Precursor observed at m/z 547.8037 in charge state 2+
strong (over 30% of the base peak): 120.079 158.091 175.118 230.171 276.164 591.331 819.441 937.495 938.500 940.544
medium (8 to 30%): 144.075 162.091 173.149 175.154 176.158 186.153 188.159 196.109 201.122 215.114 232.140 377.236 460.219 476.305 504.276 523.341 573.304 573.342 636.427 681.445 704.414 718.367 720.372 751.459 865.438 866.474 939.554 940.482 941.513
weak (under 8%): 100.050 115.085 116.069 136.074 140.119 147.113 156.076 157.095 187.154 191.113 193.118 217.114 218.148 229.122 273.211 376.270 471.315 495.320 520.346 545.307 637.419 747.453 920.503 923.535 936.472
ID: [TMT6plex]-FVDLDTR (very strong, 98%)
Error: -3.8 ppm | Intensity explained: 46% | Bond coverage: 6 of 6 | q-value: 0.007 | Protein match: ATP synthase subunit beta, chloroplastic (atpB, A0A0S2IDH6) | Location: 129-135 | Neutral mass: 1093.593 Da
Annotated peaks: 120.079: imm(F); 158.091: y1-NH3; 175.118: y1; 230.171: whole tag; 276.164: y2; 377.236: b1; 476.305: b2; 504.276: y4; 591.331: b3; 704.414: b4; 718.367: y6; 819.441: b5

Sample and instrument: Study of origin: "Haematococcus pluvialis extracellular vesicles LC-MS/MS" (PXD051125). Cleavage enzyme: trypsin.